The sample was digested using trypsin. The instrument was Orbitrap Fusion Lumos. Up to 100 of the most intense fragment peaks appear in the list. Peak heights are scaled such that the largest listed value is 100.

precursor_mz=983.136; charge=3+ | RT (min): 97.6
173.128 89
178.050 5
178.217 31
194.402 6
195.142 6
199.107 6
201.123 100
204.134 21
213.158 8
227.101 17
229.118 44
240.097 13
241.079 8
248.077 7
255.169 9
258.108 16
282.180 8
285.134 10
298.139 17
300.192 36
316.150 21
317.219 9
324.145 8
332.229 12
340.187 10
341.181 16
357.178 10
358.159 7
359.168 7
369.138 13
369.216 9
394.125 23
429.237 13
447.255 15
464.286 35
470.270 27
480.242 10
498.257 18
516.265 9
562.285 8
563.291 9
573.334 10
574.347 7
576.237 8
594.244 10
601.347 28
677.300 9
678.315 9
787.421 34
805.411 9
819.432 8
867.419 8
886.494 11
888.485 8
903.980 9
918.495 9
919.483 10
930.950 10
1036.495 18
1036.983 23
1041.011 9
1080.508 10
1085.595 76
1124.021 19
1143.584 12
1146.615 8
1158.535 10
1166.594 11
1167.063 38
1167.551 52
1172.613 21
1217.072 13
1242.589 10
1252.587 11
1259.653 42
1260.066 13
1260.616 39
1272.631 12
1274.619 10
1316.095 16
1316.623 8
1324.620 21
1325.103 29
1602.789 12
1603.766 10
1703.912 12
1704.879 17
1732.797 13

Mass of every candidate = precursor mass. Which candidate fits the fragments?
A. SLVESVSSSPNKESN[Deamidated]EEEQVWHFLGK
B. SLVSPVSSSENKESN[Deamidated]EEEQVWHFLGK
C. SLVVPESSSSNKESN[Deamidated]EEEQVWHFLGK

Choice A, SLVESVSSSPNKESN[Deamidated]EEEQVWHFLGK. The counts of b and y ions that match are 19 for A, 15 for B and 15 for C.

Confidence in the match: 85%
Assignments: 204.134 y2+; 317.219 y3+; 464.286 y4+; 601.347 y5+; 787.421 y6+; 886.494 y7+; 1143.584 y9+; 1272.631 y10+; 1603.766 y13+; 1732.797 y14+; 930.950 y15++; 1036.495 y17++; 1260.066 y22++; 1324.620 y23++; 201.123 b2+; 300.192 b3+; 429.237 b4+; 516.265 b5+; 1316.095 b23++; 447.255 y4-NH3+; 563.291 y9-H2O++; 1158.535 y20-NH3++; 282.180 b3-H2O+; 498.257 b5-H2O+; 173.128 a2+; 298.139 int VES-H2O; 316.150 int VES; 357.178 int EQV